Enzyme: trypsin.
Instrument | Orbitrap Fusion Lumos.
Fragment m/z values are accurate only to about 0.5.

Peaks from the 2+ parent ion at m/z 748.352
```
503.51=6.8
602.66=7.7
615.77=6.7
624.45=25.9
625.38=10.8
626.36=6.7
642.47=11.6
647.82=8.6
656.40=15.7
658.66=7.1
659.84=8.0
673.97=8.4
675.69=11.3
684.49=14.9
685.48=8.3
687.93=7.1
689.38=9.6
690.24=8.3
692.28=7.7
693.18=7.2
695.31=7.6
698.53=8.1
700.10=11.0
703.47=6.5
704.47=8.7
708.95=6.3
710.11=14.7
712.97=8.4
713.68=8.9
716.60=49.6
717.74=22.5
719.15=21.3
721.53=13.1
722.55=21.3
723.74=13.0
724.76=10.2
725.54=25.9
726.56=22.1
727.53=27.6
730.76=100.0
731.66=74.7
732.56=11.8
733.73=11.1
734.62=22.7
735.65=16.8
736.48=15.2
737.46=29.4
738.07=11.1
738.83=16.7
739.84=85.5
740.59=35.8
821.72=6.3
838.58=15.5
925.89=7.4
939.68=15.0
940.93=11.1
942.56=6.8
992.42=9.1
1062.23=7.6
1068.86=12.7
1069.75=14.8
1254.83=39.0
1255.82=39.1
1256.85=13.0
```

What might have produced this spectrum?
LQGEETLTSENM[Oxidation]K
Match confidence: firm, 99%

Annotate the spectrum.
y5 = 624.45, y6 = 725.54, y7 = 838.58, y8 = 939.68, y11 = 1254.83, y12++ = 692.28, b6 = 658.66, b9-NH3 = 942.56, precursor-H2O++ = 739.84, y5 iso1 = 625.38

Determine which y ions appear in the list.
y5, y6, y7, y8, y11 and y12.